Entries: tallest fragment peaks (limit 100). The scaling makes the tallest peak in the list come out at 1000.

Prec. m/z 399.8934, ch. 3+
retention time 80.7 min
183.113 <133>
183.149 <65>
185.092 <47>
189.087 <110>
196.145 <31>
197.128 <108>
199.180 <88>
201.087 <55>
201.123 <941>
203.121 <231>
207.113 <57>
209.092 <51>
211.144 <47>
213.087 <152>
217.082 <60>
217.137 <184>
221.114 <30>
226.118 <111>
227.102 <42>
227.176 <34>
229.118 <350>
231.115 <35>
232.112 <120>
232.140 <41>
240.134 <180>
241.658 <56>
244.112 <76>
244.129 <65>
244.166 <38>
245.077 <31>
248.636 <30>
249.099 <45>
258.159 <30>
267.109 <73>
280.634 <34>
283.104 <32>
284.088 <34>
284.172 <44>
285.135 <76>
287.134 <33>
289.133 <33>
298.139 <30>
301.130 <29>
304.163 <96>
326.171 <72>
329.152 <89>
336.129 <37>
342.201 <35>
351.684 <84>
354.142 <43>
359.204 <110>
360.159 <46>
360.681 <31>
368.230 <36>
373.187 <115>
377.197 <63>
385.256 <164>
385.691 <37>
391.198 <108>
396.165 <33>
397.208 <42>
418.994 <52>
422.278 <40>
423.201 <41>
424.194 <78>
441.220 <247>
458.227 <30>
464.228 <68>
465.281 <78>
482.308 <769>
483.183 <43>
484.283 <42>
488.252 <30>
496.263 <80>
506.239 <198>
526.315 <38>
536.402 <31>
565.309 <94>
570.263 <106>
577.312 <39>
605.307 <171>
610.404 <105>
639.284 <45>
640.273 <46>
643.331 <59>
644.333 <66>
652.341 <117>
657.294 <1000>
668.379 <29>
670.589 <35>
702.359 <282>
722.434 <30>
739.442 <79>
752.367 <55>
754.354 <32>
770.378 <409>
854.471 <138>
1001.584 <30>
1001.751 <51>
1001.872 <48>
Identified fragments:
| m/z | ion |
|---|---|
| 203.121 | a2 |
| 231.115 | b2 |
| 241.658 | y4²⁺ |
| 360.159 | int MLD |
| 368.230 | y3-NH3 |
| 385.256 | y3 |
| 441.220 | b4-H2O |
| 465.281 | y4-NH3 |
| 482.308 | y4 |
| 484.283 | y8²⁺ |
| 570.263 | b5-H2O |
| 610.404 | y5 |
| 739.442 | y6 |
| 854.471 | y7 |
Sequence: VMLDEKPPIR, 0.99
Modifications: none; Chemical formula: C53H92N14O15S; Calculated mass: 1196.6587 Da; Precursor error: -0.3 ppm; Matched intensity: 21%; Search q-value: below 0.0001; Protein match: Phenylalanine--tRNA ligase alpha subunit (pheS, Q8KAM6); Position in protein: 178-187; Protein's organism: Chlorobaculum tepidum

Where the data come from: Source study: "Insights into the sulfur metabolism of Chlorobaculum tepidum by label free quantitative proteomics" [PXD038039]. The sample is from Chlorobaculum tepidum TLS. Conditions of this sample: material: whole cell lysate; time: 40 hours post incubation. Cleavage enzyme: trypsin. Ion dissociation was performed by HCD.